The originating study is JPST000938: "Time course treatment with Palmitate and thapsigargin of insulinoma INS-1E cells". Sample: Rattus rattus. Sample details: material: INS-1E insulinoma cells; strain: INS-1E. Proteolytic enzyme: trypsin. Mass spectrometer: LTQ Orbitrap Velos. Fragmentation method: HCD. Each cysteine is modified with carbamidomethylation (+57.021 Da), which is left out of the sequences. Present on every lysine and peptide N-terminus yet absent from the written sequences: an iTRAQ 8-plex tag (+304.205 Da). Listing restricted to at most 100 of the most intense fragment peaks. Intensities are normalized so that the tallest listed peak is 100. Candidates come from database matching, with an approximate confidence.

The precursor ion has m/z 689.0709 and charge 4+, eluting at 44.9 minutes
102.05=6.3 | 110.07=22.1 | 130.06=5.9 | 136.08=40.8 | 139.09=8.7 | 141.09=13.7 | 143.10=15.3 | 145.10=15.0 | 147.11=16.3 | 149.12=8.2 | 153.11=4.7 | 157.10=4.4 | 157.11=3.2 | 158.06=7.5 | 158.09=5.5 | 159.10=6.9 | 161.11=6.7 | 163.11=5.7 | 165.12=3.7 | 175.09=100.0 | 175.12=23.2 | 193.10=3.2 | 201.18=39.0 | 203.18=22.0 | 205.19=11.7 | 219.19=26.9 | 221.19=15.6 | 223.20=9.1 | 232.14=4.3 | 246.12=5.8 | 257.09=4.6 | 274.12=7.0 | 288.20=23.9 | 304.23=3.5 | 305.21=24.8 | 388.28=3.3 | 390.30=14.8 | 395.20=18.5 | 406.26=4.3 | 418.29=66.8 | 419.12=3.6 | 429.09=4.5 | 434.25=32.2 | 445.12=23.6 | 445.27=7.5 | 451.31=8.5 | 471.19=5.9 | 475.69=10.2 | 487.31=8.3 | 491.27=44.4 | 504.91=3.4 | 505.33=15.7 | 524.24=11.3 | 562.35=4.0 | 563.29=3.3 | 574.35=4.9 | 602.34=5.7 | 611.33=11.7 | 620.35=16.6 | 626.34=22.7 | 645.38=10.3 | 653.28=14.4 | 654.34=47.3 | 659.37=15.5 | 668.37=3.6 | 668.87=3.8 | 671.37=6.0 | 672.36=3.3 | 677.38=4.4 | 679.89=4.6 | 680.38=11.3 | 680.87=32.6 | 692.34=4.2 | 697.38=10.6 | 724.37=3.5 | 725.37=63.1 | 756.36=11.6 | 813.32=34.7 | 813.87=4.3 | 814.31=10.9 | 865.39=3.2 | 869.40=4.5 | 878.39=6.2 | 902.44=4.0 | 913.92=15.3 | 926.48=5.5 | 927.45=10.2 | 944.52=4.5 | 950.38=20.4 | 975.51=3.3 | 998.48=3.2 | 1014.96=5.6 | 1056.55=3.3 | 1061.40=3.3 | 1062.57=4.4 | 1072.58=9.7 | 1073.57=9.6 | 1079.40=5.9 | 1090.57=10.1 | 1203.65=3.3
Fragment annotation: 175.12 -> y1 +R; 232.14 -> y2 +G; 395.20 -> y3 +Y; 524.24 -> y4 +E; 653.28 -> y5 +E; 813.32 -> y6 +C; 950.38 -> y7 +H; 475.69 -> y7++; 1079.40 -> y8 +E; 756.36 -> y9++ +K; 813.87 -> y10++ +D; 878.39 -> y11++ +E; 913.92 -> y12++ +A; 1014.96 -> y13++ +W[+15.9949]; 434.25 -> b1 +E; 491.27 -> b2 +G; 654.34 -> b3 +Y; 725.37 -> b4 +A; 927.45 -> b5 +W[+15.9949]; 998.48 -> b6 +A; 902.44 -> b10++; 157.11 -> y1-H2O; 158.09 -> y1-NH3; 1061.40 -> y8-H2O; 869.40 -> y11-H2O++; 406.26 -> a1; 626.34 -> a3; 697.38 -> a4; 419.12 -> int CEE; 659.37 -> int EDK-H2O; 677.38 -> int EDK; 102.05 -> immonium E; 110.07 -> immonium H; 136.08 -> immonium Y; 305.21 -> cleaved tag
Peptide candidates:
- EGYAW[+15.9949]AEDKEHCEEYGR 90%
Theoretical neutral mass: 2752.2649 Da
Precursor mass error: -3.8 ppm
Matched intensity: 43%
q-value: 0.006
Source protein: RNA-splicing ligase RtcB homolog (Rtcb, Q6AYT3)
Measured neutral mass: 2752.254 Da
Stretches of unproven order: none